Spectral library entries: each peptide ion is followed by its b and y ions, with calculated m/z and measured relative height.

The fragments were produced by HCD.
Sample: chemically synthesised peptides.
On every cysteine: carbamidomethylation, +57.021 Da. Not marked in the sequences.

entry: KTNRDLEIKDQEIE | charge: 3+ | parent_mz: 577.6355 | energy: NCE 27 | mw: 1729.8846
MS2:
1. 148.060 / 75 <y1>
2. 261.145 / 19 <y2>
3. 308.164 / 5 <b5++>
4. 364.706 / 2 <b6++>
5. 429.227 / 9 <b7++>
6. 485.769 / 10 <b8++>
7. 549.817 / 3 <b9++>
8. 607.330 / 8 <b10++>
9. 615.321 / 4 <b5>
10. 671.360 / 10 <b11++>
11. 728.405 / 100 <b6>
12. 735.881 / 70 <b12++>
13. 751.378 / 5 <y12++>
14. 761.368 / 4 <y6>
15. 792.423 / 71 <b13++>
16. 801.902 / 20 <y13++>
17. 857.448 / 5 <b7>
18. 874.452 / 3 <y7>
19. 970.532 / 6 <b8>

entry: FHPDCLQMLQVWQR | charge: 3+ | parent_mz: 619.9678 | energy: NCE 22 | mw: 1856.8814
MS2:
1. 175.119 / 11 <y1>
2. 285.135 / 11 <b2>
3. 294.666 / 3 <y4++>
4. 303.178 / 14 <y2>
5. 358.696 / 10 <y5++>
6. 385.668 / 7 <b6++>
7. 415.238 / 11 <y6++>
8. 449.697 / 36 <b7++>
9. 480.758 / 9 <y7++>
10. 489.257 / 60 <y3>
11. 515.218 / 50 <b8++>
12. 544.787 / 8 <y8++>
13. 571.760 / 38 <b9++>
14. 588.325 / 52 <y4>
15. 635.789 / 32 <b10++>
16. 657.245 / 14 <b5>
17. 685.323 / 21 <b11++>
18. 716.384 / 100 <y5>
19. 770.329 / 13 <b6>
20. 778.363 / 6 <b12++>
21. 787.384 / 16 <y12++>
22. 829.468 / 33 <y6>
23. 842.392 / 3 <b13++>
24. 898.388 / 36 <b7>
25. 960.508 / 28 <y7>
26. 1029.428 / 41 <b8>
27. 1142.512 / 12 <b9>
28. 1270.571 / 5 <b10>

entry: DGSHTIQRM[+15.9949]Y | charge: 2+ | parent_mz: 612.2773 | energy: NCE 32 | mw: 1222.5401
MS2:
1. 173.056 / 7 <b2>
2. 182.081 / 4 <y1>
3. 260.088 / 5 <b3>
4. 329.117 / 8 <y2>
5. 397.147 / 46 <b4>
6. 448.223 / 30 <b8++>
7. 482.737 / 56 <y7++>
8. 498.194 / 46 <b5>
9. 521.740 / 27 <b9++>
10. 526.253 / 18 <y8++>
11. 554.764 / 62 <y9++>
12. 611.278 / 15 <b6>
13. 613.276 / 50 <y4>
14. 726.360 / 59 <y5>
15. 739.337 / 12 <b7>
16. 827.408 / 100 <y6>
17. 895.438 / 6 <b8>
18. 964.467 / 11 <y7>
19. 1051.499 / 2 <y8>

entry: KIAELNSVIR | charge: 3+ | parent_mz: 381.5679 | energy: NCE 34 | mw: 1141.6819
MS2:
1. 144.605 / 1 <y2++>
2. 175.119 / 62 <y1>
3. 194.139 / 2 <y3++>
4. 221.637 / 1 <b4++>
5. 237.655 / 1 <y4++>
6. 242.186 / 5 <b2>
7. 288.203 / 100 <y2>
8. 313.223 / 8 <b3>
9. 378.716 / 1 <b7++>
10. 387.271 / 23 <y3>
11. 442.266 / 18 <b4>
12. 474.303 / 36 <y4>
13. 555.350 / 8 <b5>
14. 588.346 / 11 <y5>
15. 669.393 / 2 <b6>
16. 701.430 / 1 <y6>
17. 756.425 / 1 <b7>

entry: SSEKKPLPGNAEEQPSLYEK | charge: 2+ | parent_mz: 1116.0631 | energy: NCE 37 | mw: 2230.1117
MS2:
1. 147.113 / 25 <y1>
2. 175.071 / 22 <b2>
3. 276.155 / 21 <y2>
4. 304.114 / 17 <b3>
5. 439.219 / 53 <y3>
6. 560.304 / 53 <b5>
7. 731.346 / 18 <y13++>
8. 736.388 / 100 <y6>
9. 748.373 / 14 <b14++>
10. 770.441 / 16 <b7>
11. 1461.686 / 72 <y13>
12. 1671.822 / 40 <y15>

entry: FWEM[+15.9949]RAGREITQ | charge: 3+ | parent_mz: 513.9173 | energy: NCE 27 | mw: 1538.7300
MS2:
1. 147.076 / 15 <y1>
2. 248.124 / 4 <y2>
3. 334.155 / 12 <b2>
4. 419.189 / 1 <b6++>
5. 463.198 / 1 <b3>
6. 465.759 / 2 <y8++>
7. 539.277 / 13 <y9++>
8. 590.272 / 4 <b9++>
9. 603.798 / 100 <y10++>
10. 646.814 / 8 <b10++>
11. 696.838 / 87 <y11++>
12. 697.338 / 79 <b11++>
13. 703.373 / 1 <y6>
14. 774.410 / 1 <y7>

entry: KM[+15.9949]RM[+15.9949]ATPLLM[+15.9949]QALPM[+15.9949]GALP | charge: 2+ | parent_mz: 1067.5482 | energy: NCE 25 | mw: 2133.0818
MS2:
1. 601.301 / 37 <y6>
2. 710.859 / 3 <b12++>
3. 714.385 / 3 <y7>
4. 751.359 / 6 <b6>
5. 767.401 / 6 <b13++>
6. 815.927 / 2 <b14++>
7. 917.956 / 2 <b16++>
8. 953.474 / 25 <b17++>
9. 961.496 / 3 <b8>
10. 1010.017 / 100 <b18++>
11. 1060.517 / 2 <y10>
12. 1074.580 / 5 <b9>
13. 1221.615 / 3 <b10>
14. 1383.737 / 3 <y13>
15. 1420.711 / 2 <b12>
16. 1533.795 / 18 <b13>